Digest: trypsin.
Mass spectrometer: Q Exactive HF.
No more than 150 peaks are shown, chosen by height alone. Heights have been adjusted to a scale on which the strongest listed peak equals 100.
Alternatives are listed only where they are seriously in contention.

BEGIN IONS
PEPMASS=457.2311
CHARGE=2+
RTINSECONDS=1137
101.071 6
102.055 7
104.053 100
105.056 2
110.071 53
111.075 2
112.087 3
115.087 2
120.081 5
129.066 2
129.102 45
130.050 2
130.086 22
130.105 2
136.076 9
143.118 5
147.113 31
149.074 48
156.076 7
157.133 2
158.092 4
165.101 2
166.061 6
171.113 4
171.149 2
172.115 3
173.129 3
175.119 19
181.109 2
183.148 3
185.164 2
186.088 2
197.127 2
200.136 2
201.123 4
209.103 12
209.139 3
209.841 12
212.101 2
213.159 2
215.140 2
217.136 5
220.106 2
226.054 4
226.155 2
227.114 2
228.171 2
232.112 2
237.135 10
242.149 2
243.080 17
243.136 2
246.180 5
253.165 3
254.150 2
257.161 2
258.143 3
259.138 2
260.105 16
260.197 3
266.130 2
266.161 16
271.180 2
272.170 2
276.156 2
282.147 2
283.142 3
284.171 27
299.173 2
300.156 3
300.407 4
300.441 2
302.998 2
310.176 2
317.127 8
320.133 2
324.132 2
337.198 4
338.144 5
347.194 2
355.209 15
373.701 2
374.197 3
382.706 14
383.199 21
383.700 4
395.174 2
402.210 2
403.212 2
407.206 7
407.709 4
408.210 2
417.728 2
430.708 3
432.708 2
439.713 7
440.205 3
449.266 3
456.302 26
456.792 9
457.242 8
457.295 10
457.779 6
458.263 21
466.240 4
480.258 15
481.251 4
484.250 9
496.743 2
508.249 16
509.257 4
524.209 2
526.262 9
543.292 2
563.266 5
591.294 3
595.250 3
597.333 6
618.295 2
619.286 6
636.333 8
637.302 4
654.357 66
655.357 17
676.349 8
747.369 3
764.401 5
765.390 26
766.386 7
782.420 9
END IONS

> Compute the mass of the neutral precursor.
912.448 Da; that is (m/z − 1.00728) times 2.

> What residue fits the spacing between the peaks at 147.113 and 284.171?
For a gap of 137.058, the match is histidine (H), with residue mass 137.059.

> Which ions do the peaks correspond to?
  147.113 y1+
  284.171 y2+
  355.209 y3+
  484.250 y4+
  597.333 y5+
  299.173 y5++
  654.357 y6+
  782.420 y7+
  260.105 b2+
  317.127 b3+
  129.102 y1-H2O+
  130.086 y1-NH3+
  266.161 y2-H2O+
  337.198 y3-H2O+
  466.240 y4-H2O+
  764.401 y7-H2O+
  765.390 y7-NH3+
  382.706 y7-H2O++
  383.199 y7-NH3++
  243.080 b2-NH3+
  232.112 a2+
  143.118 int. GL-CO
  158.092 int. QG-CO
  171.113 int. GL
  181.109 int. AH-CO
  186.088 int. QG
  209.103 int. AH
  282.147 int. GLE-H2O
  300.156 int. GLE
  320.133 int. EAH-H2O
  338.144 int. EAH
  101.071 Q immonium
  102.055 E immonium
  104.053 M immonium
  110.071 H immonium
  105.056 M immonium iso1
  111.075 H immonium iso1
  130.105 y1-H2O+ iso1
  383.700 y7-NH3++ iso1
  655.357 y6+ iso1
  766.386 y7-NH3+ iso1

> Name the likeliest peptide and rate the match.
MQGLEAHK
Estimated confidence: confident, 99%

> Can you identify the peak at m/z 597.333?
That peak, m/z 597.333, is y5+: the last 5 residues (LEAHK), charge 1+.

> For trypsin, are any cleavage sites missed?
None present.

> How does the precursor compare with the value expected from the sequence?
The calculated m/z comes out at 457.2316, for an error of -1.2 ppm.

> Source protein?
Tricarboxylate transport protein, mitochondrial (Slc25a1, Q8JZU2), residues 248 to 255.